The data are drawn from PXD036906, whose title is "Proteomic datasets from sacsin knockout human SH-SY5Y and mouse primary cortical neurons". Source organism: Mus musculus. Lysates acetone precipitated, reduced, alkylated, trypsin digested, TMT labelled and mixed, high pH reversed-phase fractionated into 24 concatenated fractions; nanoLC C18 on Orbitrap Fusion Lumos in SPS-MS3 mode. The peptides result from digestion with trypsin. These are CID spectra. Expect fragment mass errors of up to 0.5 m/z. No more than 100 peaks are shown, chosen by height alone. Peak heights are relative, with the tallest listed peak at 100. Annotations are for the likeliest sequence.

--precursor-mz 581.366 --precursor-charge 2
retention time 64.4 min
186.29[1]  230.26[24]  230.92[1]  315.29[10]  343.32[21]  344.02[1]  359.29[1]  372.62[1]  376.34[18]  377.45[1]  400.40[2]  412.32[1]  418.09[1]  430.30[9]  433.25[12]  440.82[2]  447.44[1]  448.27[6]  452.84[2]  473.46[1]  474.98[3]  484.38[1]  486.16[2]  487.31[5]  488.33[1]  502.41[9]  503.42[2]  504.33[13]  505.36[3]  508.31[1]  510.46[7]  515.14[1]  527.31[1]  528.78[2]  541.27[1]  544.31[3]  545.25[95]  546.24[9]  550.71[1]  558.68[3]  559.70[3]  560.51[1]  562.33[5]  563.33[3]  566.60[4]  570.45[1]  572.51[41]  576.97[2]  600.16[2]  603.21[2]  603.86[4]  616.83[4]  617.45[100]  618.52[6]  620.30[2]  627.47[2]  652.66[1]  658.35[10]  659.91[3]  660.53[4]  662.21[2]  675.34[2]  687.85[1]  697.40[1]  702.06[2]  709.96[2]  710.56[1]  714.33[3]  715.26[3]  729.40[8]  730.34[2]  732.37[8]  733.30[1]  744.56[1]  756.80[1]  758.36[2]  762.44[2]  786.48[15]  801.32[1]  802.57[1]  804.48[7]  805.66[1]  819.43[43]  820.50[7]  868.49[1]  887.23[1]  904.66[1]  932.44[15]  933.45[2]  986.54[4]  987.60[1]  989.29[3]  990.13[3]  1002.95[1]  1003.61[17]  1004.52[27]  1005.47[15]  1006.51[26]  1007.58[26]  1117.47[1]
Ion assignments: 376.34 (y1); 617.45 (y4); 732.37 (y5); 819.43 (y6); 343.32 (b1); 430.30 (b2); 545.25 (b3); 786.48 (b6); 714.33 (y5-18); 315.29 (a1); 572.51 (precursor-18^2+); 377.45 (y1 isotope); 618.52 (y4 isotope); 733.30 (y5 isotope); 820.50 (y6 isotope)
Candidate sequences:
1) (tmt)-LSDAVAK(tmt) (prob. 0.90)
2) (tmt)-LGSIEGK(tmt) (prob. 0.05)
Modifications: a TMT 6/10/11-plex tag on the N-terminus and a TMT 6/10/11-plex tag on K7
Matched intensity: 51%
Backbone bonds with an ion: 4 of 6
Organism: Mus musculus
Observed mass: 1160.717 Da